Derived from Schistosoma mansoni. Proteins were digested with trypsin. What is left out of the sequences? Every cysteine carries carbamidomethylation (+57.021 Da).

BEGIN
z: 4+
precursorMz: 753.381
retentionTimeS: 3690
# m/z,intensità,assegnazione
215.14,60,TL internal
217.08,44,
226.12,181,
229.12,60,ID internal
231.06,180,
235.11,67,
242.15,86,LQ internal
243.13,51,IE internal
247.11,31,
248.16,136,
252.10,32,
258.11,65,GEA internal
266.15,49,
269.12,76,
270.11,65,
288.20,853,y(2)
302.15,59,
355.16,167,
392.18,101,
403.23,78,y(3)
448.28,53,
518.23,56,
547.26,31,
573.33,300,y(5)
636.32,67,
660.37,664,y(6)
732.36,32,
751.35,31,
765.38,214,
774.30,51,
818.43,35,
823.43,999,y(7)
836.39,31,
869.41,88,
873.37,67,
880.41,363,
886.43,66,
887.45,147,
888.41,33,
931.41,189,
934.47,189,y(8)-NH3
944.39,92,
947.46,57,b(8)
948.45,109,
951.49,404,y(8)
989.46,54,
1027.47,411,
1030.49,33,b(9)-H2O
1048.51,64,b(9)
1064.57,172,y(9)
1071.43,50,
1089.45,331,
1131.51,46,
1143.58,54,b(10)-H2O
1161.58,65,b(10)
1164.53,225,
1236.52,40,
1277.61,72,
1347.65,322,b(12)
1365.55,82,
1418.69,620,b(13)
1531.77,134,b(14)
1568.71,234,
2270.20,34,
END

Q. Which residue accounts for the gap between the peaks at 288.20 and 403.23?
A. They sit 115.03 apart, and that matches aspartate (D) (residue mass 115.03).

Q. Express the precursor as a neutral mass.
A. In daltons, 3009.495, from (m/z − 1.00728) × 4.

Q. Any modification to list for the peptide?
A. No, none.

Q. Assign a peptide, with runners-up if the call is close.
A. ISIEHTHETLGEALQGTELQYSGIDIR - firm

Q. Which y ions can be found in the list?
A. y2, y3, y5, y6, y7, y8 and y9.

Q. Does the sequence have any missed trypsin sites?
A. No.

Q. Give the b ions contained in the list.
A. b8, b9, b10, b12, b13 and b14.